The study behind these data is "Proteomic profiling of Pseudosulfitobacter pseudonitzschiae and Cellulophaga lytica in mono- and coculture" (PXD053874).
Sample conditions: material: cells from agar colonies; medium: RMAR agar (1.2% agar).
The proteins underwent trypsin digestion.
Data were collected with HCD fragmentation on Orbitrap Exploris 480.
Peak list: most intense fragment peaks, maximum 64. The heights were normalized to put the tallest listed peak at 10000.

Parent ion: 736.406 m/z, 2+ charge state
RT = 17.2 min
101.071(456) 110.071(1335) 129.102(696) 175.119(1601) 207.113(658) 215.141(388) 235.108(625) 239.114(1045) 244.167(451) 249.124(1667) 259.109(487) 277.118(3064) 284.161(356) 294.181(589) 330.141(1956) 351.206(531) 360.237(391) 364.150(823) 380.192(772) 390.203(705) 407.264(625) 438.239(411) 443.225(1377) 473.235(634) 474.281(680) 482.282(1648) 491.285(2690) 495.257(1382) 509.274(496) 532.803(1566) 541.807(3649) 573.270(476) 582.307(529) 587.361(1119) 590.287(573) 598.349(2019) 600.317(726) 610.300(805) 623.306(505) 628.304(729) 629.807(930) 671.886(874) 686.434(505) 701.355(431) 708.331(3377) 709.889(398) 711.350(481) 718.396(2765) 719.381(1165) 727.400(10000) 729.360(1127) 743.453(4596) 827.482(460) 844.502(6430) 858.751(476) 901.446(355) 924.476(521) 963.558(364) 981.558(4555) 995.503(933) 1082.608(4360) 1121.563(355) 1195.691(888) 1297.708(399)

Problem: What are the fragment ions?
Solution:
175.119: y1 +R
360.237: y3 +GK
474.281: y4 +N
587.361: y5 +L
686.434: y6 +V
743.453: y7 +G
844.502: y8 +T
981.558: y9 +H
491.285: y9^2
1082.608: y10 +T
541.807: y10^2
1195.691: y11 +I
598.349: y11^2
671.886: y12^2 +F
277.118: b2 +EF
390.203: b3 +I
628.304: b5 +TH
729.360: b6 +T
443.225: b8^2 +GV
1297.708: b12
827.482: y8-NH3
963.558: y9-H2O
482.282: y9-H2O^2
532.803: y10-H2O^2
259.109: b2-H2O
473.235: b4-H2O
610.300: b5-H2O
711.350: b6-H2O
249.124: a2
600.317: a5
727.400: precursor-H2O^2
215.141: IT internal
239.114: TH internal
110.071: H immonium

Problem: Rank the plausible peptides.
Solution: {"EFITHTGVLNGKR": 0.99}

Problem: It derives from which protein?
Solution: Uridine phosphorylase (Celly_2926, F0RC79, Cellulophaga lytica), residues 57 to 69.

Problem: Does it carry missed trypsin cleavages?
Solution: Number missed: 1, directly after K12.